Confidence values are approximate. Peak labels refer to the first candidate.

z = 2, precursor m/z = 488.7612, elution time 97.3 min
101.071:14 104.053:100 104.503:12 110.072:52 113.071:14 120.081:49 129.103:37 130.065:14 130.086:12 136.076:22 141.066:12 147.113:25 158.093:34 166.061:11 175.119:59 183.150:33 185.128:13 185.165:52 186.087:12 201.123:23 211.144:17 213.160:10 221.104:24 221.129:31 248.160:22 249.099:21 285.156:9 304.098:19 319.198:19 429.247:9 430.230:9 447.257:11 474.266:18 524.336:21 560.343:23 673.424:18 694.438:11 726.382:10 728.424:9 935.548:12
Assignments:
ion	m/z
y(1) +K	147.113
y(2) +T	248.160
y(3) +A	319.198
y(4) +Q	447.257
y(5) +I	560.343
y(6) +L	673.424
b(3) +DGM	304.098
y(1)-H2O	129.103
y(1)-NH3	130.086
y(4)-H2O	429.247
y(4)-NH3	430.230
imm. Q	101.071
imm. M	104.053
Best match: DGMLIQATK (confident, 99%)
Monoisotopic mass: 975.5059 Da
Error: +2.0 ppm
Intensity explained: 34%
Bonds covered: 6 of 8
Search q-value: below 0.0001
Taxon: Bordetella bronchiseptica
Observed mass: 975.508 Da
Residues the ladder does not order: D1-M3

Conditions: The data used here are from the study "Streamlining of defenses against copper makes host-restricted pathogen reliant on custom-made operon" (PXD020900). The sample analysed here came from Bordetella bronchiseptica. Protein cleavage by trypsin. For these measurements the instrument was Q Exactive.